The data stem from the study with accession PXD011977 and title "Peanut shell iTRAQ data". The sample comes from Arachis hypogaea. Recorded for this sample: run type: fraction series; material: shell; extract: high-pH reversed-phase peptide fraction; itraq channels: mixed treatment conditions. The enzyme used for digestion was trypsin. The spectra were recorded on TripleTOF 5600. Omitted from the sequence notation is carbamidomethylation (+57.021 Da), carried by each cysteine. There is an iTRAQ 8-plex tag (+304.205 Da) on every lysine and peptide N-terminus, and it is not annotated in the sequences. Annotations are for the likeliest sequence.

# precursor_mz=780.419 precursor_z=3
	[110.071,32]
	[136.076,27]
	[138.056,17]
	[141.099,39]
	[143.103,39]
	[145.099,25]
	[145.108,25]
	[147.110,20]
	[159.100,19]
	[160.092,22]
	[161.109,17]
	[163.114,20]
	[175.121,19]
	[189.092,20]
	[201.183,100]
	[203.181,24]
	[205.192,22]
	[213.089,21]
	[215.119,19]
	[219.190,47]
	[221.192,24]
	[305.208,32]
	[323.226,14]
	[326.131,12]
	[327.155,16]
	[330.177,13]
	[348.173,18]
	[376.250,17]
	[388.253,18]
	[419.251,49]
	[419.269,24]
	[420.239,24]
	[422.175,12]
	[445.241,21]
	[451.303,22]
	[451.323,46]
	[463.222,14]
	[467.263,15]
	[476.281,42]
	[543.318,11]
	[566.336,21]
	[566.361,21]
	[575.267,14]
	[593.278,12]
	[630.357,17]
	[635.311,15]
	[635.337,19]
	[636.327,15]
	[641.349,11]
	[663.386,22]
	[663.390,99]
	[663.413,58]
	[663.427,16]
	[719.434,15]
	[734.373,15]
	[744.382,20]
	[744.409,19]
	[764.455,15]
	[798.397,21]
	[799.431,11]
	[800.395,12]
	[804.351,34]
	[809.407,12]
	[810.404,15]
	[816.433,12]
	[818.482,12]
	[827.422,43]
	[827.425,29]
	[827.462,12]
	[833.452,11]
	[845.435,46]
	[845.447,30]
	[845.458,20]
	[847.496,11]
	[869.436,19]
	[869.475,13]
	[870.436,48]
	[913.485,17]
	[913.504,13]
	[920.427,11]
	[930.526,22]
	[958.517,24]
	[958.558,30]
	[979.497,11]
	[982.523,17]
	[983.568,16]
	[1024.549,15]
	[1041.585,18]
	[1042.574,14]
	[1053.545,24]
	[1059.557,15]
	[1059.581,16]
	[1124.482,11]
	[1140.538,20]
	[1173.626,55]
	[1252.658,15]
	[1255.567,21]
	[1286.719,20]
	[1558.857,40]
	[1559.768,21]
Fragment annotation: b(1) at 419.251, y(1) at 451.323, b(2) at 476.281, y(2) at 566.336, b(4) at 630.357, y(3) at 663.390, b(5) at 744.382, y(4) at 764.455, b(6)-18 at 827.425, y(5)-18 at 833.452, b(6) at 845.447, b(7) at 958.517, b(8)-18 at 1041.585, b(8)-17 at 1042.574, y(7) at 1053.545, b(8) at 1059.581, b(9) at 1173.626, b(10) at 1286.719
Call: NGPGNTLTNLDSSTPDK
Confidence: very high
Chemical formula: C84[13C]14H163N27[15N]2O36
Theoretical neutral mass: 2338.2226 Da
Intensity explained: 24%
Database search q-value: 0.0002
Organism: Arachis hypogaea
Apparently also in the isolation window: ASGDYAIVISHNPDNDTSR, 3+, precursor 779.39. Ions: y(1) at 175.121, b(4) at 635.337, b(5) at 798.397, y(7) at 804.351, b(6) at 869.436, b(7) at 982.523